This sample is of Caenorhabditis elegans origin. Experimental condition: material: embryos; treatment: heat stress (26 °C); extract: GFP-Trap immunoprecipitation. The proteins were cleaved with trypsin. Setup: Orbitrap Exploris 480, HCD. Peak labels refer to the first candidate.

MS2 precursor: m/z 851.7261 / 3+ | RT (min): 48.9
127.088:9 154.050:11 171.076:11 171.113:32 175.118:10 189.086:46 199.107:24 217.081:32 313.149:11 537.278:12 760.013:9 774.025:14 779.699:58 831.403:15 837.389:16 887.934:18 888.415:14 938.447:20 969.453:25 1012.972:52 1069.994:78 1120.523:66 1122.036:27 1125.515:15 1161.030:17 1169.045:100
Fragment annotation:
ion	m/z
PT-CO internal	171.113
y1+	175.118
a2+	189.086
PT internal	199.107
b2+	217.081
PTN internal	313.149
y4+	537.278
y18+++	779.699
y6+	837.389
y13++	887.934
y7+	938.447
y14++	969.453
y15++	1012.972
y16++	1069.994
y17++	1120.523
y18++	1169.045
Likeliest peptide: SEPTNSYIRPC[+57.0215]YFTNWAQYR
Posterior probability: 0.99
Calculated mass: 2552.1543 Da; Share of listed intensity explained: 81%; Backbone bonds with an ion: 10 of 19; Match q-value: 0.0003; Protein's organism: Caenorhabditis elegans; Order taken from the database: S1-E2, I8-F13, N15-W16, A17-Y19